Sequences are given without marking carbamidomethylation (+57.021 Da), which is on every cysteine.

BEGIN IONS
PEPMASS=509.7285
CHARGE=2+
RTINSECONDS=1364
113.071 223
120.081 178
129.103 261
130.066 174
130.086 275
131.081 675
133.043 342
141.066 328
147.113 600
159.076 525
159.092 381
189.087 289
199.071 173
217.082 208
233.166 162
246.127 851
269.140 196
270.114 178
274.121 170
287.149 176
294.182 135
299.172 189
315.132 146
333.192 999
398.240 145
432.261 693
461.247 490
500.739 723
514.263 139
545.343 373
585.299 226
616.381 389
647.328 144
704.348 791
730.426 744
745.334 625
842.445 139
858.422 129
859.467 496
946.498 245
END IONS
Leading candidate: CLCAGYFK, confident, 99%
Formula: C45H67N11O12S2
Calculated monoisotopic mass: 1017.4412 Da
Intensity explained: 27%
Protein match: Probable ATP-dependent RNA helicase DHX40 (DHX40, Q8IX18)
Residues: 622-629
Order taken from the database: G5-Y6
Interpreted peaks:
147.113 y1
294.182 y2
514.263 y4
585.299 y5
745.334 y6
858.422 y7
274.121 b2
129.103 y1-H2O
130.086 y1-NH3
133.043 a1
246.127 a2
120.081 imm(F)

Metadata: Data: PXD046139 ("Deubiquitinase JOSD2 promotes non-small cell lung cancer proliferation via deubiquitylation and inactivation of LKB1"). The sample was obtained from Homo sapiens. Sample details: material: cell lysate affinity pull-down. Digestion protease: trypsin. Precursors were fragmented using HCD; instrument: Q Exactive Plus.